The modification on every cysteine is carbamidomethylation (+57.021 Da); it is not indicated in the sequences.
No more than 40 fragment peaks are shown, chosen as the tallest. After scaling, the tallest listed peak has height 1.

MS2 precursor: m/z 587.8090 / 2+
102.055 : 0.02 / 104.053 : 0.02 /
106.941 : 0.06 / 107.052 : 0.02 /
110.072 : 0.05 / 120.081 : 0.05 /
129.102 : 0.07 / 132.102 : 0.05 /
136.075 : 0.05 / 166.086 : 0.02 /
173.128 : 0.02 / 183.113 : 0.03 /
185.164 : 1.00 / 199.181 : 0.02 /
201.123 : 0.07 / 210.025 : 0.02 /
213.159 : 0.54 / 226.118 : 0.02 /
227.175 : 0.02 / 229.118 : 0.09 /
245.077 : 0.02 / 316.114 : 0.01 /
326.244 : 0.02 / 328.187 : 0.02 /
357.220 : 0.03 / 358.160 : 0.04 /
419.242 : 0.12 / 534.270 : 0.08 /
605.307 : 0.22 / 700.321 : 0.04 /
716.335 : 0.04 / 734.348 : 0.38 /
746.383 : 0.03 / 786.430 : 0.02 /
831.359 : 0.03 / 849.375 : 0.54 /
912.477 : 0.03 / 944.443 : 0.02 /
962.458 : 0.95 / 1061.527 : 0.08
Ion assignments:
imm. E	102.055
imm. M	104.053
y1	132.102
a2	185.164
LD-CO internal	201.123
b2	213.159
LD internal	229.118
DE internal	245.077
DEA internal	316.114
b3	326.244
VLD internal	328.187
LDE internal	358.160
y3	419.242
y4	534.270
y5	605.307
y6-H2O	716.335
y6	734.348
y7-H2O	831.359
y7	849.375
b8	912.477
y8-H2O	944.443
y8	962.458
y9	1061.527
ID: LVLDEADRML
Conf.: 0.99
Monoisotopic mass: 1173.6064 Da | Mass error: -2.5 ppm | Intensity explained: 89% | Neutral mass: 1173.603 Da

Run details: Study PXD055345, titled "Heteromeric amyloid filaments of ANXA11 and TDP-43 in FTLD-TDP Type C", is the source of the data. The sample was taken from Homo sapiens. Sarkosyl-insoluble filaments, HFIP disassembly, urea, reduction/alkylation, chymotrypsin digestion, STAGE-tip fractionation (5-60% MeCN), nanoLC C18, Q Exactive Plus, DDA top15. Sample details: material: prefrontal cortex, sarkosyl-insoluble filament extract; clinical group: FTLD-TDP type C; extract: sarkosyl-insoluble, chymotrypsin digest; fraction: 2. Enzyme used for proteolysis: chymotrypsin. Acquired on Q Exactive Plus with HCD.